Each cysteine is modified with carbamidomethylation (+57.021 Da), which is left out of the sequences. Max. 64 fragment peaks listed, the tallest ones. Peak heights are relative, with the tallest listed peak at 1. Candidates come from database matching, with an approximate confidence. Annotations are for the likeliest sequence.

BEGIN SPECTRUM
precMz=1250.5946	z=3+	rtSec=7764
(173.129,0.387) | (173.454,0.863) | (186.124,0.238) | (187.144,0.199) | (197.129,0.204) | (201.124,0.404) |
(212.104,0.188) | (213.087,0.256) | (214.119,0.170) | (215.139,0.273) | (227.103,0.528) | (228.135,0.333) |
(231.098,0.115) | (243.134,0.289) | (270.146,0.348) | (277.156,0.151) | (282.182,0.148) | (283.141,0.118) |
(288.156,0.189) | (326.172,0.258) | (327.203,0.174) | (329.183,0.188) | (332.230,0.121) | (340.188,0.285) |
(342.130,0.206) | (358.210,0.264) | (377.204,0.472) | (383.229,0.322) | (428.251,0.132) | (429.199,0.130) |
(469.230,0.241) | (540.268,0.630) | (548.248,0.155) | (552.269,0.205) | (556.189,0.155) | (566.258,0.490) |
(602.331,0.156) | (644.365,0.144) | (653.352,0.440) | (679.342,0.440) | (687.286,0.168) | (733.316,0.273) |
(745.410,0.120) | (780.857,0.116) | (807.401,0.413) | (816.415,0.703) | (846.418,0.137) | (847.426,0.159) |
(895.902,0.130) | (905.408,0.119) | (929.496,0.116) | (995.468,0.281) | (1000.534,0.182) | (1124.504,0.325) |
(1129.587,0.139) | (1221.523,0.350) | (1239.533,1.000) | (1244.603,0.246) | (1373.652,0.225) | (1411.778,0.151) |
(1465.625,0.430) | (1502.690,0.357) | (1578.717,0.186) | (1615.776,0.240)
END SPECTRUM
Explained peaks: 377.204: y_3 +TEK, 540.268: y_4 +Y, 653.352: y_5 +L, 816.415: y_6 +Y, 929.496: y_7 +I, 1000.534: y_8 +A, 1244.603: y_10 +ED, 1373.652: y_11 +E, 1502.690: y_12 +E, 1615.776: y_13 +I, 429.199: b_4, 566.258: b_5 +H, 679.342: b_6 +I, 807.401: b_7 +Q, 995.468: b_9 +GM, 1124.504: b_10 +E, 1239.533: b_11 +D, 1465.625: b_13 +PE, 733.316: b_13^2, 1578.717: b_14 +L, 548.248: b_5-H2O, 846.418: b_8-H2O, 1221.523: b_11-H2O, 780.857: b_14-H2O^2, 895.902: b_16-H2O^2, 186.124: int(NV-CO), 187.144: int(TI-CO), 197.129: int(TI-H2O), 213.087: int(DP), 214.119: int(NV), 215.139: int(TI), 227.103: int(PE), 228.135: int(IN), 231.098: int(ET), 243.134: int(EL), 277.156: int(IY), 327.203: int(INV), 329.183: int(TIN), 340.188: int(PEL), 342.130: int(EDP), 428.251: int(TINV), 469.230: int(PELE)
Putative peptide: EADLHIQGMEDPELETINVIEEEDAIYLYTEK, 0.99
Formula: C164H253N37O61S
Theoretical neutral mass: 3748.7553 Da
Precursor error: +1.8 ppm
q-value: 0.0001
Protein: arginase (cad, D5RE99)
Species: Fusobacterium nucleatum
Observed mass: 3748.762 Da
Stretches of unproven order: E1-L4, G8-M9, P12-E13, E15-V19, E23-D24, T30-K32

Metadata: Organism(s): Fusobacterium nucleatum subsp. nucleatum ATCC 23726. Sample details: strain: ATCC 23726; material: cells; genome: NZ_CP028109.1. Proteolysis: trypsin. Setup: Orbitrap Fusion, HCD.